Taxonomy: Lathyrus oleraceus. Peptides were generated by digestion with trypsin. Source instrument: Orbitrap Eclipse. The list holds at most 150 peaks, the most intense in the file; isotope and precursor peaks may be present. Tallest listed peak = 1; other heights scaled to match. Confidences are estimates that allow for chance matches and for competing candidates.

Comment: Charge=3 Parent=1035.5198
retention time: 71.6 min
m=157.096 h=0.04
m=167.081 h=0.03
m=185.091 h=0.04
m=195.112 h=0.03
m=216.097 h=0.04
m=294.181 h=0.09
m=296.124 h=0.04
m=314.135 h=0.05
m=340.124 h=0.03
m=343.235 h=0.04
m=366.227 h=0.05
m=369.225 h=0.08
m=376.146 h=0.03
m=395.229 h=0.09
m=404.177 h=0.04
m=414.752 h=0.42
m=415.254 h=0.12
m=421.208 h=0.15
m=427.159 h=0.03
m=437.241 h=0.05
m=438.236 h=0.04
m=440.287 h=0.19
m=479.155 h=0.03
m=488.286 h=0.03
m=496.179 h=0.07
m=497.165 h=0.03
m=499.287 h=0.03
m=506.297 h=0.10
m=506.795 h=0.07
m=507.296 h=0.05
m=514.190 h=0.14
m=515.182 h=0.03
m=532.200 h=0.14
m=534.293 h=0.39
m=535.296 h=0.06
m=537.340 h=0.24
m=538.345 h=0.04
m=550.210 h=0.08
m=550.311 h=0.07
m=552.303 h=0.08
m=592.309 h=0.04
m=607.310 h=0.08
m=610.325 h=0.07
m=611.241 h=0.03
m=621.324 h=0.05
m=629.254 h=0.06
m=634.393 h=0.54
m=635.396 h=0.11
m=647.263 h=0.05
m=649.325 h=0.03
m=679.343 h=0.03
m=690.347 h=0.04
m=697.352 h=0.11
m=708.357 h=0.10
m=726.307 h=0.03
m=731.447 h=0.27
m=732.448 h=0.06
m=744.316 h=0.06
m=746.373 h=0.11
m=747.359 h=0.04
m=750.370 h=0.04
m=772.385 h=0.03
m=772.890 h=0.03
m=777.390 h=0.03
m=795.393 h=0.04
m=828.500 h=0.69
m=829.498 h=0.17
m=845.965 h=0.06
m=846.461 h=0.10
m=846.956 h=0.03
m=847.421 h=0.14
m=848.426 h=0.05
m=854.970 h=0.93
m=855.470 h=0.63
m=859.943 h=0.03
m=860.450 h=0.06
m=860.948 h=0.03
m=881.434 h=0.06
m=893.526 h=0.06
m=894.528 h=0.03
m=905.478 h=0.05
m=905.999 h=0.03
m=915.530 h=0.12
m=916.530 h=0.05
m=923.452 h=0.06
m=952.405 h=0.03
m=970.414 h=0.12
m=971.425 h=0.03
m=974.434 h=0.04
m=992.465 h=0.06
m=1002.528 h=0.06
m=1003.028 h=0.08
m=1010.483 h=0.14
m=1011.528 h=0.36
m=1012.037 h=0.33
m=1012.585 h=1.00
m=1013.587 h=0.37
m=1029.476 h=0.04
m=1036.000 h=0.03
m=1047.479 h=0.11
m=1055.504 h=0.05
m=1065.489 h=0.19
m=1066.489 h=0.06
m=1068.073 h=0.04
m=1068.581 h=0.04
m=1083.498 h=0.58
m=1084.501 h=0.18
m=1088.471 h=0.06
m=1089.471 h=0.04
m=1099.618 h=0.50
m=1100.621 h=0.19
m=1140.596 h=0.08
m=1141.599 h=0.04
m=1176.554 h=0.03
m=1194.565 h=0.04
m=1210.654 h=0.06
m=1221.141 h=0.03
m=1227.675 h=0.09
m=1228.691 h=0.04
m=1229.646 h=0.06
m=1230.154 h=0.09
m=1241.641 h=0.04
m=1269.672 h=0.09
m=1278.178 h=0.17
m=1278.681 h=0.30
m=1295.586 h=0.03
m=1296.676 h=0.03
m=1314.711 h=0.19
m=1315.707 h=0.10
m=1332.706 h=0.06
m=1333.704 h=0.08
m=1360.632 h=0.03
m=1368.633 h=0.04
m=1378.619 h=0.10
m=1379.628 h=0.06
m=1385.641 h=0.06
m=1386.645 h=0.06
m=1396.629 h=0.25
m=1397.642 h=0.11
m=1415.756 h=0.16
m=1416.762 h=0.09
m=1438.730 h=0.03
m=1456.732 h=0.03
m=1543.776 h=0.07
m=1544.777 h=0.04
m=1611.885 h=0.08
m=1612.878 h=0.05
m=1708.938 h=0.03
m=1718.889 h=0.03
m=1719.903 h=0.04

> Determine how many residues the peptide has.
Its length is 32 residues.

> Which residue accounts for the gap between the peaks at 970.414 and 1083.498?
They sit 113.084 apart, and that matches leucine or isoleucine (L/I) (residue mass 113.084).

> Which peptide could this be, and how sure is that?
SGSGSSSPPPEIPDTPPVTSQSPSPPPPPPVK [secure, 99%]

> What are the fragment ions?
157.10 int. SP-CO, 167.08 int. SP-H2O, 185.09 int. SP, 195.11 int. PP, 216.10 int. SQ, 294.18 int. PPV, 296.12 int. PDT-H2O, 314.14 int. PDT, 343.24 y3, 366.23 y7^2, 376.15 b5, 395.23 int. TPPV, 404.18 int. TSQS, 414.75 y8^2, 415.25 y8^2 M+1, 421.21 int. PPPE, 437.24 int. PPEI, 440.29 y4, 488.29 int. PPPPV, 532.20 b7-H2O, 534.29 int. PPPEI, 535.30 int. PPPEI M+1, 537.34 y5, 538.35 y5 M+1, 550.21 b7, 550.31 y11^2, 607.31 int. PDTPPV, 629.25 b8-H2O, 634.39 y6, 635.40 y6 M+1, 647.26 b8, 649.33 int. PPEIPD, 726.31 b9-H2O, 731.45 y7, 732.45 y7 M+1, 744.32 b9, 828.50 y8, 829.50 y8 M+1, 845.97 y17-H2O^2, 846.46 y17-NH3^2, 846.96 y17-NH3^2 M+1, 854.97 y17^2, 855.47 y17^2 M+1, 915.53 y9, 916.53 y9 M+1, 952.41 b11-H2O, 970.41 b11, 971.43 b11 M+1, 1002.53 y20-H2O^2, 1003.03 y20-H2O^2 M+1, 1011.53 y20^2, 1012.04 y20^2 M+1, 1012.59 y10, 1013.59 y10 M+1, 1055.50 a12, 1065.49 b12-H2O, 1066.49 b12-H2O M+1, 1068.07 y21^2, 1068.58 y21^2 M+1, 1083.50 b12, 1084.50 b12 M+1, 1099.62 y11, 1100.62 y11 M+1, 1210.65 y12-NH3, 1221.14 y24-NH3^2, 1227.68 y12, 1229.65 y24^2, 1230.15 y24^2 M+1, 1269.67 y25-NH3^2, 1278.18 y25^2, 1278.68 y25^2 M+1, 1295.59 b14, 1314.71 y13, 1315.71 y13 M+1, 1368.63 a15, 1378.62 b15-H2O, 1379.63 b15-H2O M+1, 1396.63 b15, 1397.64 b15 M+1, 1415.76 y14, 1416.76 y14 M+1, 1611.89 y16, 1612.88 y16 M+1, 1708.94 y17